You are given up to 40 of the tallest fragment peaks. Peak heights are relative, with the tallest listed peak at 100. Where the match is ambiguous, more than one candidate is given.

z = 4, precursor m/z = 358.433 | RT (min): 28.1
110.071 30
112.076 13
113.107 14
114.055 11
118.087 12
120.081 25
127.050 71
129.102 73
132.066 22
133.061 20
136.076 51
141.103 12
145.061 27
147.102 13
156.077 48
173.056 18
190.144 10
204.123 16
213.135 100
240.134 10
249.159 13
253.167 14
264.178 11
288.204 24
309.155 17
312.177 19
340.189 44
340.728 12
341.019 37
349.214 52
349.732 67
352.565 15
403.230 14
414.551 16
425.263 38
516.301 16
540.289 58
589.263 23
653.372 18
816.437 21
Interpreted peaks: imm. H (110.071); imm. Y (136.076); a2 (145.061); y1 (156.077); b2 (173.056); y3^2+ (213.135); y2 (312.177); y3 (425.263); y4 (540.289); y5 (653.372); y6 (816.437)
Proposed sequence: GDQGEKYIDLRH (firm, 99%)
Modifications: none; Molecular formula: C61H95N19O21; Share of listed intensity explained: 38%; Backbone bonds with an ion: 7 of 11; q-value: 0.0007; Protein match: Cell surface glycoprotein MUC18 (MCAM, P43121); Order not fixed by the main ion series: G1-D2, Q3-K6

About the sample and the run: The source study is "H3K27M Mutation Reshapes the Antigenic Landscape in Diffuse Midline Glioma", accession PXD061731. The material is from Homo sapiens. Sample conditions: strain: BT245; material: cells; genotype: H3K27M knockout (mutant H3F3A allele disrupted); health: diffuse midline glioma, H3K27-altered; treatment: untreated; medium: tumour stem medium; extract: HLA class I immunoprecipitation (W6/32). Measurement was carried out with no protease digestion. Spectra from Orbitrap Exploris 480, fragmentation method HCD.